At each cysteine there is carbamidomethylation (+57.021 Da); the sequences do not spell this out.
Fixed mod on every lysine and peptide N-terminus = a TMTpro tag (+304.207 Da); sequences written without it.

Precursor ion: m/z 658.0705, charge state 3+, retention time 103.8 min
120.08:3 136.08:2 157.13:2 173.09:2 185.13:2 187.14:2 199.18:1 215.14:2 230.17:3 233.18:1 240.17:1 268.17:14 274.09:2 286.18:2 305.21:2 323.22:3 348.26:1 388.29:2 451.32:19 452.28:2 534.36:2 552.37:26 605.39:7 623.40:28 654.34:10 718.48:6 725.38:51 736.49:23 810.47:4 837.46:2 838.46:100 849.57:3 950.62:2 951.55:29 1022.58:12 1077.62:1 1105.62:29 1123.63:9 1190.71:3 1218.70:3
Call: FSDAILATILATK
How sure: confident
Modifications: only the fixed ones
Formula: C79[13C]14H156N16[15N]4O25
Calculated monoisotopic mass: 1971.1902 Da
Explained intensity: 95%
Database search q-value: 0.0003
From protein: GATOR complex protein NPRL3 (Nprl3, A0A8I6AV56)
Organism: Rattus norvegicus
Precursor neutral mass: 1971.190 Da
Peak identities:
120.08 3 Imm-F
136.08 2 n/a
157.13 2 internal AI-CO
173.09 2 internal AT
185.13 2 internal AI
187.14 2 internal TI-CO
199.18 1 n/a
215.14 2 internal TI
230.17 3 n/a
233.18 1 n/a
240.17 1 n/a
268.17 14 internal LAT-H2O
274.09 2 n/a
286.18 2 internal LAT
305.21 2 intact tag
323.22 3 n/a
348.26 1 n/a
388.29 2 n/a
451.32 19 y1
452.28 2 b1
534.36 2 y2-H2O
552.37 26 y2
605.39 7 y3-H2O
623.40 28 y3
654.34 10 b3
718.48 6 y4-H2O
725.38 51 b4
736.49 23 y4
810.47 4 a5
837.46 2 n/a
838.46 100 b5
849.57 3 y5
950.62 2 y6
951.55 29 b6
1022.58 12 b7
1077.62 1 n/a
1105.62 29 b8-H2O
1123.63 9 b8
1190.71 3 n/a
1218.70 3 b9-H2O

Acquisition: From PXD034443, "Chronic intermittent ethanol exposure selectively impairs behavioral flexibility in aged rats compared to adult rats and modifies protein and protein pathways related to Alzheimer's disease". The sample was obtained from Rattus norvegicus. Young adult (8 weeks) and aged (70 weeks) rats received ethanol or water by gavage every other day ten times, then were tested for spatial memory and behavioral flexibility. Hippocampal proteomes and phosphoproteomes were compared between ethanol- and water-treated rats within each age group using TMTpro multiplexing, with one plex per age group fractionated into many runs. Conditions of this sample: material: hippocampus; time: young adult (8 weeks old at start); tmt mix: ethanol gavage and water gavage rats; fraction: 24. Enzymatic digestion was performed using trypsin. The measurements were made on Q Exactive HF.